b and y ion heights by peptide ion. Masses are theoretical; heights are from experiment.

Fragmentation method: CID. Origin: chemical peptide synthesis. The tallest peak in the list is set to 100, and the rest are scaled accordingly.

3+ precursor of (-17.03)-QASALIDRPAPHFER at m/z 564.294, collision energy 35
1006.53;4.0(b10) 853.43;6.0(y7) 838.44;3.0(b8)
758.88;6.0(b14 2+) 756.38;2.0(y6) 754.90;4.0(y13 2+)
711.39;7.0(y12 2+) 685.34;11.0(y5) 675.87;26.0(y11 2+)
620.83;11.0(b12 2+) 619.33;100.0(y10 2+) 588.29;4.0(y4)
552.30;2.0(b11 2+) 505.27;49.0(y8 2+) 503.77;15.0(b10 2+)
454.23;18.0(b5) 451.23;20.0(y3) 427.22;3.0(y7 2+)
343.17;8.0(y5 2+) 341.15;26.0(b4) 294.65;5.0(y4 2+)
270.11;5.0(b3) 175.12;2.0(y1)

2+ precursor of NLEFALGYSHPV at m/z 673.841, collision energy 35
1132.54;46.0(b10) 1119.55;44.0(y10) 995.48;42.0(b9)
990.50;66.0(y9) 908.45;35.0(b8) 843.44;45.0(y8)
772.40;60.0(y7) 745.39;27.0(b7) 688.37;42.0(b6)
659.31;100.0(y6) 616.82;13.0(y11 2+) 615.30;20.0(b11 2+)
602.29;64.0(y5) 575.28;32.0(b5) 566.77;4.0(b10 2+)
560.28;13.0(y10 2+) 504.25;17.0(b4) 495.76;5.0(y9 2+)
439.23;35.0(y4) 386.70;1.0(y7 2+) 357.18;21.0(b3)
352.20;27.0(y3) 330.16;1.0(y6 2+) 228.13;17.0(b2)
215.14;16.0(y2)

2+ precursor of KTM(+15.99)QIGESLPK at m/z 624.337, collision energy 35
1119.57;51.3(y10) 1101.56;17.9(b10) 1018.52;17.9(y9)
1004.51;100.0(b9) 891.42;15.4(b8) 871.49;15.4(y8)
804.39;30.8(b7) 743.43;16.7(y7) 675.35;2.6(b6)
630.35;25.6(y6) 618.33;6.4(b5) 573.32;7.7(y5)
560.29;37.2(y10 2+) 551.28;9.0(b10 2+) 509.77;5.1(y9 2+)
505.24;2.6(b4) 502.76;2.6(b9 2+) 446.22;2.6(b8 2+)
444.28;38.5(y4) 377.19;3.8(b3) 357.25;10.3(y3)
244.17;59.0(y2) 230.15;2.6(b2)

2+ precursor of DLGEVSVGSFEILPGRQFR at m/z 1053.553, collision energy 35
1406.75;1.0(y12) 1346.68;2.0(b13) 996.04;100.0(y18 2+)
986.59;7.0(y8) 939.50;4.0(y17 2+) 873.51;2.0(y7)
846.47;14.0(y15 2+) 796.93;2.0(y14 2+) 760.42;4.0(y6)
753.41;1.0(y13 2+) 703.88;1.0(y12 2+) 700.35;3.0(b7)
450.25;1.0(y3)

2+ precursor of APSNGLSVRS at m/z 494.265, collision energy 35
916.48;1.0(y9) 819.43;26.0(y8) 732.40;10.0(y7)
726.38;3.0(b8) 627.31;2.0(b7) 618.36;27.0(y6)
561.34;10.0(y5) 540.28;5.0(b6) 458.75;100.0(y9 2+)
448.25;28.0(y4) 441.74;39.0(b9 2+) 427.19;7.0(b5)
410.22;11.0(y8 2+) 370.17;7.0(b4) 366.70;2.0(y7 2+)
361.22;7.0(y3) 309.68;2.0(y6 2+) 262.15;8.0(y2)
256.13;4.0(b3) 169.10;5.0(b2)

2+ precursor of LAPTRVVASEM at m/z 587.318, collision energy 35
1024.58;4.0(b10) 989.51;8.0(y9) 895.54;8.0(b9)
808.50;15.0(b8) 737.47;22.0(b7) 638.40;4.0(b6)
635.31;1.0(y6) 539.33;2.0(b5) 536.24;4.0(y5)
530.78;2.0(y10 2+) 512.79;12.0(b10 2+) 495.26;100.0(y9 2+)
448.27;1.0(b9 2+) 437.17;11.0(y4) 404.76;1.0(b8 2+)
366.13;7.0(y3) 279.10;4.0(y2) 270.17;2.0(b5 2+)
185.13;1.0(b2)

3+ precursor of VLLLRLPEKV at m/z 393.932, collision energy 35
540.86;13.0(y9 2+) 484.32;100.0(y8 2+) 472.28;2.0(y4)
427.78;12.0(y7 2+) 375.22;1.0(y3) 371.23;4.0(y6 2+)
354.76;3.0(b6 2+) 326.24;2.0(b3) 213.16;16.0(b2)

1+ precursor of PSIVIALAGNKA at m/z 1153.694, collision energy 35
1064.65;100.0(b11) 1056.64;3.0(y11) 969.61;4.0(y10)
936.55;32.0(b10) 856.53;11.0(y9) 822.51;17.0(b9)
765.49;41.0(b8) 757.46;16.0(y8) 694.45;31.0(b7)
644.37;22.0(y7) 581.37;39.0(b6) 573.34;19.0(y6)
510.33;13.0(b5) 460.25;8.0(y5) 397.24;12.0(b4)
389.21;2.0(y4)

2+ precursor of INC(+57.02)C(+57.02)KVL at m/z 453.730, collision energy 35
775.36;95.0(b6) 679.33;25.0(y5) 676.29;18.0(b5)
548.20;5.0(b4) 519.30;14.0(y4) 397.19;17.0(y6 2+)
388.16;100.0(b3) 359.27;5.0(y3) 340.17;10.0(y5 2+)
338.65;3.0(b5 2+) 231.17;6.0(y2) 228.13;6.0(b2)
132.10;9.0(y1)

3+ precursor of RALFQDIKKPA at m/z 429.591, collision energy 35
972.56;4.0(b8) 844.47;9.0(b7) 731.38;82.0(b6)
671.41;21.0(y6) 616.36;12.0(b5) 599.36;2.0(b10 2+)
565.83;5.0(y10 2+) 556.38;10.0(y5) 550.83;25.0(b9 2+)
530.31;3.0(y9 2+) 488.30;46.0(b4) 486.78;4.0(b8 2+)
473.77;2.0(y8 2+) 443.30;32.0(y4) 400.24;18.0(y7 2+)
366.20;5.0(b6 2+) 341.23;40.0(b3) 336.21;7.0(y6 2+)
315.20;22.0(y3) 308.68;5.0(b5 2+) 278.69;100.0(y5 2+)
244.65;4.0(b4 2+) 228.15;4.0(b2) 222.15;3.0(y4 2+)
187.11;18.0(y2) 171.12;49.0(b3 2+)

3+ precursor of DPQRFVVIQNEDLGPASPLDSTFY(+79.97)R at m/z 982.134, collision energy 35
1779.90;2.0(b16) 1747.76;1.0(y15) 1618.71;3.0(y14)
1611.81;20.0(b14) 1554.79;22.0(b13) 1503.69;2.0(y13)
1441.71;10.0(b12) 1390.60;25.0(y12) 1385.64;4.0(b24 2+)
1366.66;3.0(y23 2+) 1333.58;30.0(y11) 1326.68;5.0(b11)
1264.13;13.0(b23 2+) 1236.53;6.0(y10) 1224.58;1.0(y21 2+)
1197.64;5.0(b10) 1190.59;4.0(b22 2+) 1165.49;50.0(y9)
1151.04;1.0(y20 2+) 1140.07;4.0(b21 2+) 1101.51;9.0(y19 2+)
1096.55;9.0(b20 2+) 1083.59;15.0(b9) 1078.46;100.0(y8)
1051.98;16.0(y18 2+) 1039.04;4.0(b19 2+) 995.43;1.0(y17 2+)
955.54;51.0(b8) 933.97;39.0(b17 2+) 931.40;14.0(y16 2+)
890.45;19.0(b16 2+) 874.38;4.0(y15 2+) 868.32;21.0(y6)
854.94;5.0(b15 2+) 842.45;41.0(b7) 809.86;7.0(y14 2+)
806.41;14.0(b14 2+) 777.90;10.0(b13 2+) 753.30;30.0(y5)
752.35;17.0(y13 2+) 743.38;25.0(b6) 721.36;9.0(b12 2+)
695.81;58.0(y12 2+) 667.29;55.0(y11 2+) 666.26;12.0(y4)
663.84;5.0(b11 2+) 644.32;4.0(b5) 618.77;3.0(y10 2+)
599.32;2.0(b10 2+) 583.25;11.0(y9 2+) 565.22;12.0(y3)
542.30;2.0(b9 2+) 539.73;12.0(y8 2+) 497.25;3.0(b4)
478.27;3.0(b8 2+) 421.73;1.0(b7 2+) 418.15;12.0(y2)
372.20;1.0(b6 2+) 341.15;2.0(b3)